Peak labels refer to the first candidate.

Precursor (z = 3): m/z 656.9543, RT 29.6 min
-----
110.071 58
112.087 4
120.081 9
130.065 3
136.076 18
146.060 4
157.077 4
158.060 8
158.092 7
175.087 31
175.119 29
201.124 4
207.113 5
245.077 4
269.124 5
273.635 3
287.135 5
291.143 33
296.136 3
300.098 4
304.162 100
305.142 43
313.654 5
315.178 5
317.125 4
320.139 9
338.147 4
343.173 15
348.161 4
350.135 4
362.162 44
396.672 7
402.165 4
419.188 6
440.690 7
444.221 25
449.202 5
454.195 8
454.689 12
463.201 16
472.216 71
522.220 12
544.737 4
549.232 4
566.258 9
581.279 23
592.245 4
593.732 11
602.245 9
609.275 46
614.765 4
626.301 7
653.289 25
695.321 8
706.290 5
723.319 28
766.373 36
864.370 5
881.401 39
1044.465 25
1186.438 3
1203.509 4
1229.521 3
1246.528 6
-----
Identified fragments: imm H = 110.07, imm R-17 = 112.09, imm F = 120.08, imm Y = 136.08, y(1)-17 = 158.09, y(1) = 175.12, internal-LS = 201.12, internal-DE = 245.08, y(2)-17 = 287.14, b(5)-18^2 = 296.14, y(2) = 304.16, b(5)^2 = 305.14, a(3) = 315.18, internal-NW[Oxidation] = 317.13, b(3) = 343.17, internal-SFD = 350.14, b(6)^2 = 362.16, y(3)-17 = 402.17, y(3) = 419.19, a(4) = 444.22, b(7)-18^2 = 454.20, b(7)-17^2 = 454.69, b(7)^2 = 463.20, b(4) = 472.22, b(8)^2 = 544.74, y(4)-17 = 549.23, y(4) = 566.26, a(5) = 581.28, b(5)-17 = 592.25, b(9)-17^2 = 593.73, b(9)^2 = 602.25, b(5) = 609.28, y(9)-18^2 = 614.77, y(5) = 653.29, a(6) = 695.32, b(6)-17 = 706.29, b(6) = 723.32, y(6) = 766.37, y(7)-17 = 864.37, y(7) = 881.40, y(8) = 1044.47, y(9)-17 = 1229.52, y(9) = 1246.53
Candidates:
  RGEEHNW[Oxidation]YDLSFDER (confidence 0.90)
PTMs: oxidation on W7
Formula: C85H117N25O30
Calculated monoisotopic mass: 1967.8398 Da
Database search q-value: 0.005
Order not shown by the fragments: R1-E3

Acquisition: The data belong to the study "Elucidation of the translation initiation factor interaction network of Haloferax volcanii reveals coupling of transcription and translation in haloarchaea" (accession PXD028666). Sample source (organism): Haloferax volcanii. The study maps the protein-protein interaction network of archaeal translation initiation factors and RNA polymerase subunits in Haloferax volcanii. N-terminally His6-tagged baits were overproduced in deletion or wild-type strains, affinity isolated under high salt, and co-isolated proteins identified by LC-MS/MS, with DHFR-overproducing and empty-vector strains as negative controls, in three biological replicates. Conditions of this sample: material: cytoplasmic extract, nickel affinity eluate; extract: His6-tag co-affinity isolation, tryptic digest. Digestion was done with trypsin. The peptide ions were fragmented by HCD; the mass spectrometer was LTQ Orbitrap Velos.